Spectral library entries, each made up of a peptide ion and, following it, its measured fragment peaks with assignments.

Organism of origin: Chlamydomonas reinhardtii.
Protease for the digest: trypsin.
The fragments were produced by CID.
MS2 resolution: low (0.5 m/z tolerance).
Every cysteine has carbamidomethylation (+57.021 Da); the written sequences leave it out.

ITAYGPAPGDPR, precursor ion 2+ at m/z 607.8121
272.15/61 = y2
368.15/10
415.24/10
421.21/8 = a4
478.43/8
488.31/8 = b5-H2O
492.43/8
493.29/13
500.65/7 = y10 2+
501.39/7
504.46/8
506.31/14 = b5
522.13/8
536.55/12
541.31/21 = y5
542.35/7 = y5 13C
543.27/18
557.42/11
558.29/13
559.11/17
563.22/8
571.44/9
572.28/11
573.16/7
576.33/8
577.23/7
579.27/9
580.52/15
583.61/12
585.07/9
585.98/13
587.07/8
589.18/32
590.13/62
591.36/15
592.53/13
593.31/10
594.55/20
595.42/41
596.28/16
597.37/10
598.25/56
599.16/96 = precursor-H2O 2+
601.08/11
656.45/8 = b7-H2O
674.31/12 = b7
695.42/8
709.33/39 = y7
710.34/10 = y7 13C
732.46/7
746.55/9
766.36/32 = y8
767.37/10 = y8 13C
776.35/12
777.38/7
795.53/10
796.59/11
804.54/16
829.38/19
830.55/14
831.48/9
929.47/10 = y9
943.43/100 = b10
944.41/46 = b10 13C
Match probability: 99%